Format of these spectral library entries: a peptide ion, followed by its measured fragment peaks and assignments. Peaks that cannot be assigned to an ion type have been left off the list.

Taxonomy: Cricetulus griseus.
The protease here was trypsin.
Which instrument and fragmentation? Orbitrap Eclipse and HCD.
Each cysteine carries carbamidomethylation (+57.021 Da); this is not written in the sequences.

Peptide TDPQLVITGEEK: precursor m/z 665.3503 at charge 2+
1113.61=18 <y10>
1016.56=10 <y9>
888.51=46 <y8>
775.42=37 <y7>
676.35=27 <y6>
563.27=17 <y5>
557.31=100 <y10++>
548.80=15 <y10-NH3++>
462.22=9 <y4>
438.27=8 <int PQLV>
339.20=14 <int PQL>
286.14=10 <a3>
217.08=9 <b2>
147.11=22 <y1>
129.10=18 <y1-H2O>
Confidence: very strong

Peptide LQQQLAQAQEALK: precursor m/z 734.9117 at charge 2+
1227.67=54 <y11>
1210.65=29 <y11-NH3>
1209.65=6 <y11-H2O>
1099.61=40 <y10>
1082.59=16 <y10-NH3>
971.55=63 <y9>
858.47=100 <y8>
787.43=40 <y7>
770.41=12 <y7-NH3>
669.36=16 <y12-H2O++>
659.37=43 <y6>
611.35=10 <b5>
605.33=42 <y11-H2O++>
588.34=14 <y5>
498.27=16 <b4>
481.24=11 <b4-NH3>
460.28=13 <y4>
370.21=27 <b3>
353.18=22 <b3-NH3>
331.23=12 <y3>
329.15=5 <int AQE>
260.20=9 <y2>
257.13=26 <int QQ>
242.15=61 <b2>
225.12=18 <b2-NH3>
147.11=11 <y1>
Confidence: very strong

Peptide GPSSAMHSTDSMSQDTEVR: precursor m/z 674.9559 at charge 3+
1355.57=14 <y12>
1276.49=6 <b13>
1268.54=7 <y11>
1189.46=17 <b12>
1171.45=7 <b12-H2O>
1167.49=8 <y10>
1058.42=31 <b11>
1052.47=13 <y9>
1040.41=18 <b11-H2O>
971.39=12 <b10>
965.44=12 <y8>
934.89=38 <y17++>
926.39=14 <y17-NH3++>
925.89=12 <y17-H2O++>
891.38=13 <y16++>
882.87=6 <y16-NH3++>
847.86=6 <y15++>
834.40=100 <y7>
817.37=9 <y7-NH3>
816.39=8 <y7-H2O>
747.36=41 <y6>
746.82=12 <y13++>
730.34=14 <y6-NH3>
668.28=7 <b7>
619.31=70 <y5>
529.72=9 <b11++>
520.71=10 <b11-H2O++>
504.28=37 <y4>
417.70=6 <y7++>
409.19=6 <y7-NH3++>
403.23=8 <y3>
365.18=6 <y6-H2O++>
274.19=21 <y2>
242.11=8 <b3>
216.10=8 <int SQ>
175.12=11 <y1>
Confidence: very strong